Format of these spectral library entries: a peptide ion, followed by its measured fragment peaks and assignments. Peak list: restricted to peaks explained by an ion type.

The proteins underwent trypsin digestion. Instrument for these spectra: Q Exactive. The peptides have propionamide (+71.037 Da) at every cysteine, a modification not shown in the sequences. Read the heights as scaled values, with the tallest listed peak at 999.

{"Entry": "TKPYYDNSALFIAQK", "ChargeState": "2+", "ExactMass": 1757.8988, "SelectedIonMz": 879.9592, "mz_array": [101.071, 120.081, 129.103, 130.087, 136.076, 147.113, 212.139, 230.150, 257.161, 258.144, 275.172, 346.209, 424.187, 459.293, 539.213, 653.257, 719.451, 740.291, 756.874, 765.388, 790.484, 829.434, 877.512, 991.564, 1106.587, 1153.547, 1269.652, 1300.634, 1432.713, 1529.772], "intensity_array": [47, 146, 999, 63, 158, 145, 85, 154, 83, 118, 88, 255, 87, 128, 140, 32, 71, 30, 32, 192, 63, 29, 53, 85, 108, 29, 193, 37, 60, 146], "ann": ["Q immonium", "F immonium", "y1-H2O", "y1-NH3", "Y immonium", "y1", "b2-H2O", "b2", "y2-H2O", "y2-NH3", "y2", "y3", "int(PYY)", "y4", "int(PYYD)", "int(PYYDN)", "y6", "int(PYYDNS)", "y13-NH3²⁺", "y13²⁺", "y7", "y14²⁺", "y8", "y9", "y10", "b10", "y11", "b11", "y12", "y13"]}
ID confidence: 99%

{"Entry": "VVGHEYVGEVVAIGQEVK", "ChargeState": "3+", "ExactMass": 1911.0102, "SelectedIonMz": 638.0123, "mz_array": [101.072, 102.055, 110.072, 129.103, 130.086, 136.076, 143.119, 147.113, 157.134, 171.114, 171.150, 185.129, 186.088, 187.072, 199.145, 246.182, 299.173, 315.131, 324.131, 357.214, 375.223, 414.200, 428.216, 485.736, 522.269, 535.270, 560.305, 657.336, 673.389, 685.331, 744.428, 784.402, 841.421, 843.498, 942.469, 970.465, 1069.531, 1168.594], "intensity_array": [65, 146, 120, 99, 87, 125, 94, 152, 117, 103, 169, 68, 147, 112, 100, 133, 66, 221, 66, 93, 79, 67, 68, 141, 199, 84, 787, 67, 569, 308, 861, 268, 205, 346, 67, 999, 460, 67], "ann": ["Q immonium", "E immonium", "H immonium", "y1-H2O", "y1-NH3", "Y immonium", "int(VA-CO)", "y1", "int(AI-CO)", "int(VA)", "a2", "int(AI)", "int(GQ)", "int(GE)", "b2", "y2", "int(IGQ)", "int(GQE)", "int(GHE)", "y3-H2O", "y3", "int(GQEV)", "int(IGQE)", "b9²⁺", "b5", "b10²⁺", "y5", "a6", "y6", "b6", "y7", "b7", "b8", "y8", "a9", "b9", "b10", "b11"]}
ID confidence: 99%

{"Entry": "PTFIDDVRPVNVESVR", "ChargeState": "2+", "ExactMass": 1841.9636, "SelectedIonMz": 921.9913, "mz_array": [120.081, 158.092, 171.113, 175.119, 181.098, 187.109, 199.108, 201.123, 229.118, 328.165, 346.176, 361.220, 528.301, 577.836, 635.351, 689.311, 899.496, 912.985, 913.484, 944.483, 1038.564, 1252.662, 1367.696, 1482.769, 1640.858, 1668.865], "intensity_array": [101, 42, 72, 317, 55, 43, 95, 87, 98, 71, 63, 163, 43, 999, 323, 84, 226, 267, 364, 63, 55, 44, 61, 77, 41, 40], "ann": ["F immonium", "y1-NH3", "a2", "y1", "b2-H2O", "int(SV)", "b2", "int(ID-CO)", "int(ID)", "b3-H2O", "b3", "y3", "y9²⁺", "y10²⁺", "y11²⁺", "b6", "y8", "precursor-H2O²⁺", "precursor-NH3²⁺", "b8", "y9-NH3", "y11-NH3", "y12-NH3", "b13", "a15", "b15"]}
ID confidence: 99%

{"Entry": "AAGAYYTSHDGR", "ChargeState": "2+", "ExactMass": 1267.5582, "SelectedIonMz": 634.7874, "mz_array": [101.072, 110.072, 115.087, 129.066, 136.076, 143.082, 158.094, 175.120, 200.103, 207.114, 232.141, 235.109, 243.146, 271.141, 292.130, 299.139, 327.136, 336.657, 347.169, 363.166, 406.210, 418.190, 434.203, 484.225, 490.714, 499.720, 535.241, 554.238, 563.749, 571.257, 599.266, 654.295, 672.307, 817.359, 818.352, 835.371, 980.425, 998.433, 1069.469, 1126.495], "intensity_array": [80, 322, 227, 41, 633, 328, 47, 140, 869, 66, 636, 51, 336, 363, 135, 117, 43, 77, 129, 118, 165, 122, 90, 140, 39, 168, 67, 43, 129, 389, 82, 46, 901, 66, 86, 999, 55, 683, 80, 253], "ann": ["int(AG-CO)", "H immonium", "a2", "int(AG)", "Y immonium", "b2", "y1-NH3", "y1", "b3", "int(AY-CO)", "y2", "int(AY)", "a4", "b4", "int(GAY)", "int(YY-CO)", "int(YY)", "y6²⁺", "y3", "int(AGAY)", "a5", "y7²⁺", "b5", "y4", "y8-H2O²⁺", "y8²⁺", "y9²⁺", "y5-NH3", "y10²⁺", "y5", "y11²⁺", "y6-H2O", "y6", "y7-H2O", "y7-NH3", "y7", "y8-H2O", "y8", "y9", "y10"]}
ID confidence: 99%